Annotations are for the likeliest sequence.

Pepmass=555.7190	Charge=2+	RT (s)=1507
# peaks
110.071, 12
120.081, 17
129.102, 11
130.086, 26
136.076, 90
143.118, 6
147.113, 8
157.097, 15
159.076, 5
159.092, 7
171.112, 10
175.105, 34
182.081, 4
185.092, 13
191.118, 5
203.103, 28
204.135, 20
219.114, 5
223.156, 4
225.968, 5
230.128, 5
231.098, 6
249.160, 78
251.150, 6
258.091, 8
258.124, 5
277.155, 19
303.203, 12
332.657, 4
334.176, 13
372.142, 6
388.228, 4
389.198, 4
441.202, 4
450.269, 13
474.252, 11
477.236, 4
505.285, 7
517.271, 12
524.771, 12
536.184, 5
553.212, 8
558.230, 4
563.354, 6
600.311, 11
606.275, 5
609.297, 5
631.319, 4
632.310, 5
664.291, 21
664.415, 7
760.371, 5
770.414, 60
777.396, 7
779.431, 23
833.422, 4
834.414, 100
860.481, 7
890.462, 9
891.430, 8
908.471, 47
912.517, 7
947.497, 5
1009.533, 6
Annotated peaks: y1 +Y at 182.081; y4 +PC[+57.0215]N at 553.212; b2 +AW at 258.124; b5 +NDA at 558.230; y4-NH3 at 536.184; a2 at 230.128; Y immonium at 136.076; W immonium at 159.092
ID: AWNDAPC[+57.0215]NY - 25%; or anything else - 75%
Observed mass: 1109.423 Da

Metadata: Species sampled: Scophthalmus maximus. Experimental condition: material: liver lipid droplets; time: 48 hours post-injection; treatment: PBS injection (control). The protease used was trypsin. Precursors were fragmented using HCD; instrument: Q Exactive HF.